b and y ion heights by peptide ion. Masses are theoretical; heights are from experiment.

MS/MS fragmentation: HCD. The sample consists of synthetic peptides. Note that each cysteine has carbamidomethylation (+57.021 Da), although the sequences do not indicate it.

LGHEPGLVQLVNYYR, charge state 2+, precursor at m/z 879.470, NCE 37
171.113 1 b2
175.119 10 y1
308.172 100 b3
338.182 4 y2
437.214 28 b4
501.246 5 y3
534.267 1 b5
591.289 1 b6
615.289 7 y4
661.367 1 y11++
704.373 2 b7
714.357 7 y5
803.441 2 b8
827.441 8 y6
931.500 1 b9
955.500 14 y7
1054.568 11 y8
1167.652 4 y9
1224.674 7 y10
1321.726 97 y11
1450.769 9 y12

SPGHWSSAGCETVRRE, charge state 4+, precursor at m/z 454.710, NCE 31
148.060 25 y1
185.092 6 b2
283.130 11 b5++
326.646 5 b6++
330.693 8 y5++
379.172 8 b4
395.214 6 y6++
475.230 10 y7++
503.740 78 y8++
525.576 36 y13+++
539.259 68 y9++
544.583 37 y14+++
565.252 6 b5
576.934 62 y15+++
582.775 100 y10++
626.291 93 y11++
652.284 3 b6
719.331 96 y12++
739.316 2 b7
816.371 9 y14++

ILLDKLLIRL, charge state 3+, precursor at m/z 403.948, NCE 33
132.102 1 y1
227.175 23 b2
288.203 14 y2
340.259 1 b3
378.279 19 y6++
401.287 38 y3
435.792 19 y7++
455.286 1 b4
492.334 24 y8++
514.371 100 y4
539.871 2 b9++
548.876 13 y9++
583.381 9 b5
627.455 97 y5
696.465 3 b6
755.550 36 y6
809.549 1 b7
870.577 63 y7
983.661 7 y8

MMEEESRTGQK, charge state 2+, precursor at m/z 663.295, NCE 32
147.113 16 y1
263.088 51 b2
392.131 23 b3
532.254 35 y9++
597.775 79 y10++
676.374 36 y6
805.416 22 y7
934.459 57 y8
1063.501 100 y9
1179.477 15 b10
1194.542 16 y10

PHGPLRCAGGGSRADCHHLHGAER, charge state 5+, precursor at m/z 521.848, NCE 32
175.119 31 y1
235.119 100 b2
285.143 47 y5++
341.685 17 y6++
410.215 28 y7++
432.220 52 y4
515.908 12 y13+++
558.759 23 y9++
569.279 89 y5
572.929 12 y16+++
596.608 9 y17+++
641.957 11 b18+++
682.363 35 y6
893.902 23 b17++
894.409 27 y17++

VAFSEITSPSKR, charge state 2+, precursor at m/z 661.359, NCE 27
171.113 21 b2
175.119 11 y1
303.214 1 y2
318.181 13 b3
390.246 1 y3
394.735 3 y7++
405.213 6 b4
459.256 7 y8++
487.299 25 y4
502.772 29 y9++
534.256 17 b5
574.331 36 y5
576.306 100 y10++
611.825 41 y11++
647.340 8 b6
675.378 94 y6
748.388 3 b7
788.462 51 y7
835.420 1 b8
917.505 26 y8
1004.537 44 y9
1147.599 2 b11
1151.605 17 y10
1222.643 3 y11

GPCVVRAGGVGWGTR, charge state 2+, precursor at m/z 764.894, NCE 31
155.081 11 b2
175.119 100 y1
315.112 49 b3
414.181 24 b4
513.249 9 b5
576.289 9 y5
607.841 10 y12++
669.350 21 b6
732.379 24 y7
736.383 20 y14++
789.400 31 y8
860.437 58 y9
953.499 19 b10
1010.520 20 b11
1196.599 21 b12
1253.621 11 b13
1354.668 17 b14

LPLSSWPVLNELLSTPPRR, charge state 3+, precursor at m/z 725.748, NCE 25
175.119 3 y1
211.144 27 b2
263.166 1 y4++
324.228 10 b3
411.260 6 b4
470.290 4 y8++
498.292 5 b5
525.326 1 y4
591.833 2 y10++
648.375 1 y11++
684.372 8 b6
697.909 2 y12++
713.405 1 y6
746.436 100 y13++
839.475 37 y14++
882.991 42 y15++
926.507 95 y16++
983.049 69 y17++
1001.062 1 b18++
1031.576 16 y18++
1236.662 1 b11

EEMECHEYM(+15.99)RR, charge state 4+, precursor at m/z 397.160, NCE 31
166.114 2 y2++
175.119 34 y1
239.631 2 y3++
259.092 5 b2
303.145 22 y6+++
321.163 20 y4++
356.488 48 y7+++
385.684 42 y5++
399.503 20 y8+++
443.183 44 y9+++
454.214 76 y6++
534.229 96 y7++
598.750 100 y8++
664.271 5 y9++

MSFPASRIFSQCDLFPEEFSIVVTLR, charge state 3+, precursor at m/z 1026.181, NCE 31
175.119 5 y1
219.080 5 b2
288.203 2 y2
366.148 3 b3
389.251 6 y3
488.319 7 y4
587.388 11 y5
645.359 27 y11++
700.472 7 y6
706.826 1 b12++
718.893 9 y12++
764.340 9 b13++
777.371 4 b7
787.504 16 y7
820.882 3 b14++
890.455 5 b8
934.572 16 y8
1037.524 10 b9
1063.615 15 y9
1124.556 3 b10
1192.657 10 y10
1252.614 5 b11
1289.710 100 y11
1356.197 8 y23++
1412.645 1 b12
1436.778 12 y12
1473.247 1 y25++
1527.672 9 b13
1549.862 2 y13
1640.756 5 b14
1787.824 11 b15

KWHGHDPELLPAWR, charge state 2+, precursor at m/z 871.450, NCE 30
175.119 9 y1
315.182 4 b2
361.198 2 y2
452.240 14 b3
509.262 5 b4
529.288 22 y4
607.309 1 b10++
617.322 5 y10++
642.372 6 y5
645.833 3 y11++
646.321 12 b5
714.363 47 y12++
755.456 7 y6
761.348 40 b6
807.402 17 y13++
884.499 1 y7
981.552 100 y8
987.443 2 b8
1096.579 13 y9
1100.527 3 b9
1213.611 8 b10
1233.637 8 y10
1290.659 24 y11
1427.718 4 y12
1567.781 1 b13

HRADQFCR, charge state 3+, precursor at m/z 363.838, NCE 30
147.587 17 b2++
175.119 37 y1
240.619 100 b4++
294.167 7 b2
304.649 8 b5++
335.150 40 y2
476.725 26 y7++
480.231 24 b4
482.218 29 y3
608.290 5 b5
610.277 10 y4

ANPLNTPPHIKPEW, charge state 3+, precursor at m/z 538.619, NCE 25
186.087 37 b2
205.097 3 y1
283.140 2 b3
334.140 1 y2
396.224 1 b4
405.219 1 y6++
431.193 12 y3
453.745 1 y7++
502.272 23 y8++
510.267 1 b5
552.795 8 y9++
559.287 4 y4
609.817 24 y10++
611.315 1 b6
666.359 13 y11++
672.372 3 y5
705.380 1 b13++
714.885 100 y12++
771.907 1 y13++
809.430 1 y6
906.483 2 y7
1003.536 9 y8
1104.584 1 y9
1218.627 2 y10
1331.711 1 y11